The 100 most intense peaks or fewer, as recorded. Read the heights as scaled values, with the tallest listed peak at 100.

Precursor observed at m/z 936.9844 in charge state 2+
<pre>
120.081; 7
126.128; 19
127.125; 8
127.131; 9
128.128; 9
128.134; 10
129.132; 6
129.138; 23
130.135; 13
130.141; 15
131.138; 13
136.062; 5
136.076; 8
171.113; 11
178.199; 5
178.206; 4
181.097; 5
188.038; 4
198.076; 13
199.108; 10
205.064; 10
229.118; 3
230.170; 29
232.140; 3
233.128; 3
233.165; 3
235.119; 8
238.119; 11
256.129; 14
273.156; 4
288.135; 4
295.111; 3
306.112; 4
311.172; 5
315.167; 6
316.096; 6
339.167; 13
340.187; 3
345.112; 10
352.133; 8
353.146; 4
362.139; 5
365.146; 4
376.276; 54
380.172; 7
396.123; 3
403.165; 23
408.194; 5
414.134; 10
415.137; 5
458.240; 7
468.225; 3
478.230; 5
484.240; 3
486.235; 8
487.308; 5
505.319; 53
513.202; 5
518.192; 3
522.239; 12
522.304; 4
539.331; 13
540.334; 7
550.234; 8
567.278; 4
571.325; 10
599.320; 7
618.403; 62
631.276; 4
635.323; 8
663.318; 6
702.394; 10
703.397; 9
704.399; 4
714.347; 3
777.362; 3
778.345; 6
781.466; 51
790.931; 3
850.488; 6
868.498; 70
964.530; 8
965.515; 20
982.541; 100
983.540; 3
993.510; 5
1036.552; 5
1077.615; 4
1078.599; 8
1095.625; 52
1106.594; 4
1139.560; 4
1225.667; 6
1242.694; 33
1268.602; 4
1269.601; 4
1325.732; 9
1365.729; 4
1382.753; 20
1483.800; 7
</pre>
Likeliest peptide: LDPTGM[Oxidation]FLNSYLEK[TMT6plex] [almost certain, 99%]
PTMs: oxidation on M6 and a TMT 6/10/11-plex tag on K14; Chemical formula: C82[13C]4H134N17[15N]O26S; Monoisotopic mass: 1871.9542 Da; Precursor mass error: +0.0 ppm; Intensity explained: 78%; Cleavages seen: 10 of 13; Precursor neutral mass: 1871.954 Da; Order taken from the database: L1-D2, P3-G5
Labelled peaks: 376.276 is y1 | 505.319 is y2 | 618.403 is y3 | 781.466 is y4 | 868.498 is y5 | 982.541 is y6 | 1095.625 is y7 | 1242.694 is y8 | 229.118 is b2 | 484.240 is b5 | 631.276 is b6 | 778.345 is b7 | 487.308 is y2-H2O | 850.488 is y5-H2O | 964.530 is y6-H2O | 965.515 is y6-NH3 | 1077.615 is y7-H2O | 1078.599 is y7-NH3 | 1225.667 is y8-NH3 | 1325.732 is y9-CH4SO | 1382.753 is y10-CH4SO | 1483.800 is y11-CH4SO | 567.278 is b6-CH4SO | 714.347 is b7-CH4SO | 171.113 is int PT-CO | 181.097 is int PT-H2O | 199.108 is int PT | 205.064 is int GM[Oxidation] | 238.119 is int PTG-H2O | 256.129 is int PTG | 295.111 is int M[Oxidation]F | 306.112 is int TGM[Oxidation] | 315.167 is int LNS | 352.133 is int GM[Oxidation]F | 365.146 is int NSY | 403.165 is int PTGM[Oxidation] | 408.194 is int M[Oxidation]FL | 478.230 is int LNSY | 522.239 is int M[Oxidation]FLN | 550.234 is int PTGM[Oxidation]F | 663.318 is int PTGM[Oxidation]FL | 120.081 is imm(F) | 136.076 is imm(Y) | 230.170 is tag ion | 126.128 is reporter | 127.125 is reporter | 127.131 is reporter | 128.128 is reporter | 128.134 is reporter | 129.132 is reporter | 129.138 is reporter | 130.135 is reporter | 130.141 is reporter | 131.138 is reporter | 983.540 is y6+i

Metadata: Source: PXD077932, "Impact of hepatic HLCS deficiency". Derived from Mus musculus. Protein digestion was performed with trypsin. Peptides were fragmented with HCD and the spectra were recorded on Orbitrap Fusion Lumos.